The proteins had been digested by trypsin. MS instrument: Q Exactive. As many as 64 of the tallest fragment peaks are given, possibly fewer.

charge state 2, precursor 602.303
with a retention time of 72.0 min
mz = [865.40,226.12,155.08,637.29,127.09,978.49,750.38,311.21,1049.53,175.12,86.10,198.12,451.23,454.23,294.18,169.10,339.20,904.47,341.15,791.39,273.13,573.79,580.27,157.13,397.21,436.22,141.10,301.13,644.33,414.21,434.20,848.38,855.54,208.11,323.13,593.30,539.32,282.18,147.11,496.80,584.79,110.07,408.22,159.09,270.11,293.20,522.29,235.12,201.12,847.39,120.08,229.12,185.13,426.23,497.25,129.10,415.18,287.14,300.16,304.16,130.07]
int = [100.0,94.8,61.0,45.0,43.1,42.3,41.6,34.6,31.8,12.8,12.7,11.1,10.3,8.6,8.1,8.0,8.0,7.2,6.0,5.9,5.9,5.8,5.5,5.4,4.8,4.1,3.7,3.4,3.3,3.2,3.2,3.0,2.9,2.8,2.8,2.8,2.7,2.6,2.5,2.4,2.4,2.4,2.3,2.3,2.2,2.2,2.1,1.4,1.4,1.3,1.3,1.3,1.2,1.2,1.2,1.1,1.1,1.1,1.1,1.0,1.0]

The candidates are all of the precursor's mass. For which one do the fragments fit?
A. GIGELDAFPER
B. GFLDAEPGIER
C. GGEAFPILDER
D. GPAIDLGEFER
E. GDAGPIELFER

The answer is D.

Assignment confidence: very high, 99%
Assigned peaks:
175.12 → y1
304.16 → y2
451.23 → y3
580.27 → y4
637.29 → y5
750.38 → y6
865.40 → y7
978.49 → y8
1049.53 → y9
573.79 → y10(2+)
155.08 → b2
226.12 → b3
339.20 → b4
454.23 → b5
287.14 → y2-NH3
434.20 → y3-NH3
847.39 → y7-H2O
848.38 → y7-NH3
208.11 → b3-H2O
436.22 → b5-H2O
127.09 → a2
198.12 → a3
311.21 → a4
426.23 → a5
593.30 → prec-H2O(2+)
141.10 → PA-CO internal
157.13 → AI-CO internal
169.10 → PA internal
185.13 → AI internal
201.12 → ID-CO internal
229.12 → ID internal
282.18 → PAI internal
300.16 → AID internal
415.18 → DLGE internal
86.10 → Imm-L/I
120.08 → Imm-F